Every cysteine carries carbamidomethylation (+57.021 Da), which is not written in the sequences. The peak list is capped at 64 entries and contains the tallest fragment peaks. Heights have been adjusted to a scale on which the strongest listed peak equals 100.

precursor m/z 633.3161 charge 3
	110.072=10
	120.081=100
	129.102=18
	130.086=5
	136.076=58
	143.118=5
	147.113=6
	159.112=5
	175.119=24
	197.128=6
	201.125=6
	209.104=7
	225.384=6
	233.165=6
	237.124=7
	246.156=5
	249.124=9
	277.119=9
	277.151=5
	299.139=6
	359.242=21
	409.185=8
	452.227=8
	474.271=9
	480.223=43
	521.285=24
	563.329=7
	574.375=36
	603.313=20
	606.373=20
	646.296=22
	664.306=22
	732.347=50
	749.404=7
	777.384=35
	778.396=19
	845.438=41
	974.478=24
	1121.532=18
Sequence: HAEAAPSLFEIEEDLAR [99%]
Calculated monoisotopic mass: 1896.9218 Da
Precursor error: +2.5 ppm
Backbone bonds with an ion: 13 of 16
Order not fixed by the main ion series: H1-A2, E3-A4, P6-S7
Ion assignments:
	110.072=10 = imm. H
	120.081=100 = imm. F
	129.102=18 = n/a
	130.086=5 = n/a
	136.076=58 = n/a
	143.118=5 = n/a
	147.113=6 = n/a
	159.112=5 = n/a
	175.119=24 = y1
	197.128=6 = n/a
	201.125=6 = internal-SL
	209.104=7 = b2
	225.384=6 = n/a
	233.165=6 = n/a
	237.124=7 = n/a
	246.156=5 = y2
	249.124=9 = internal-FE-CO
	277.119=9 = internal-FE
	277.151=5 = n/a
	299.139=6 = n/a
	359.242=21 = y3
	409.185=8 = b4
	452.227=8 = a5
	474.271=9 = y4
	480.223=43 = b5
	521.285=24 = n/a
	563.329=7 = n/a
	574.375=36 = n/a
	603.313=20 = y5
	606.373=20 = n/a
	646.296=22 = b7-H2O
	664.306=22 = b7
	732.347=50 = y6
	749.404=7 = n/a
	777.384=35 = b8
	778.396=19 = n/a
	845.438=41 = y7
	974.478=24 = y8
	1121.532=18 = y9

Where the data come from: Source organism: Solanum lycopersicum. Enzyme: trypsin. The spectra were recorded on Q Exactive.